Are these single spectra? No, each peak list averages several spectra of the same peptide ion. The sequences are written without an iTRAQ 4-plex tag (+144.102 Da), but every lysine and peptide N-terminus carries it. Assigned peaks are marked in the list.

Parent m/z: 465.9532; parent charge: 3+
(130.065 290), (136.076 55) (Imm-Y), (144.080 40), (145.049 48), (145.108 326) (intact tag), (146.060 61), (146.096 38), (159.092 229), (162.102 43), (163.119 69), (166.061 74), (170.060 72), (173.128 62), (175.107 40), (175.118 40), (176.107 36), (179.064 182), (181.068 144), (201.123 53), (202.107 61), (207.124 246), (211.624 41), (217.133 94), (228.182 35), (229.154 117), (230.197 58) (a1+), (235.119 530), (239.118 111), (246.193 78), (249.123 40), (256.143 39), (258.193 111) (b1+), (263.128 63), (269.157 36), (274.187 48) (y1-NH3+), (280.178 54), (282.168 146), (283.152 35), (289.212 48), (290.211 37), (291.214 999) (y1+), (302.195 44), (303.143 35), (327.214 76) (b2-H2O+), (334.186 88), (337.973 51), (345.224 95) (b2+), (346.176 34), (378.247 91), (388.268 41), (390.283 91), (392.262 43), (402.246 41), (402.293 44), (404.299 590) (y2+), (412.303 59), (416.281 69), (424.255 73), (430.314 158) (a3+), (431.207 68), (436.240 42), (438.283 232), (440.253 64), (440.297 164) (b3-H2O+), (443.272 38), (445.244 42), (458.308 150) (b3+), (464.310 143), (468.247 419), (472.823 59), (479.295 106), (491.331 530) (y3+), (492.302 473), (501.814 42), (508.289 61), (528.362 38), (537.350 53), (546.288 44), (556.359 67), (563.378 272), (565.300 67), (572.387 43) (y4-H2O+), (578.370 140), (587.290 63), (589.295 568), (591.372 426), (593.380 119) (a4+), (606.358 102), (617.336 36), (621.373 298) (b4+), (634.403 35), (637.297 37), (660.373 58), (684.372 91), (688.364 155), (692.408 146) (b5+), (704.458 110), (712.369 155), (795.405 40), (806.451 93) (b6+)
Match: LSIYANVSIK
Assignment confidence: near certain, 99%
Chemical formula: C59[13C]6H110N14[15N]2O17
Explained intensity: 32%

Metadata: Organism of origin: Plasmodium falciparum. Fragmentation technique: HCD.